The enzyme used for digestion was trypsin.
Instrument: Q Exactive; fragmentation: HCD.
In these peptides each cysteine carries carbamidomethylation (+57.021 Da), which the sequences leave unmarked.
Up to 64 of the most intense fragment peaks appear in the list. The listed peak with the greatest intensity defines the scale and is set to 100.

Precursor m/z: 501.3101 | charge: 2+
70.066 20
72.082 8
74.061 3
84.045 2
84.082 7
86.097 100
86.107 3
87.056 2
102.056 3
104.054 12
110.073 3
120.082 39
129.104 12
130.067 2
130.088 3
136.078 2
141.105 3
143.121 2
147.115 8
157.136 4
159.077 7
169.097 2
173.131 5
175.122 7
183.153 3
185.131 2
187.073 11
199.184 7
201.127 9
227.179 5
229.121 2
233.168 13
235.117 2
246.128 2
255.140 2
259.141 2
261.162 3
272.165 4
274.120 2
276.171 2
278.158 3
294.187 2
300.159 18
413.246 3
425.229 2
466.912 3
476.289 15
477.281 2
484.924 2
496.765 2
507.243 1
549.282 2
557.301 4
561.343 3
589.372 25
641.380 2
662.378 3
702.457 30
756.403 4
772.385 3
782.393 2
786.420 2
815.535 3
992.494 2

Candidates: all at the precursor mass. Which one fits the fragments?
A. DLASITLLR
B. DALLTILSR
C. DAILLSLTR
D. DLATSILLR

C. Matching b and y ions: 4 for A, 7 for B, 9 for C and 4 for D.

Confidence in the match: 99%
Marked peaks: immonium L/I = 86.097 | y6 = 702.457 | y5 = 589.372 | b3 = 300.159 | y4 = 476.289 | b2 = 187.073 | int LS = 201.127 | a2 = 159.077 | y1 = 175.122 | int IL-CO = 199.184 | int LS-CO = 173.131 | int IL = 227.179 | a3 = 272.165 | int AI-CO = 157.136 | y7 = 815.535 | immonium T = 74.061 | b4 = 413.246 | y2-NH3 = 259.141 | y2 = 276.171 | int AI = 185.131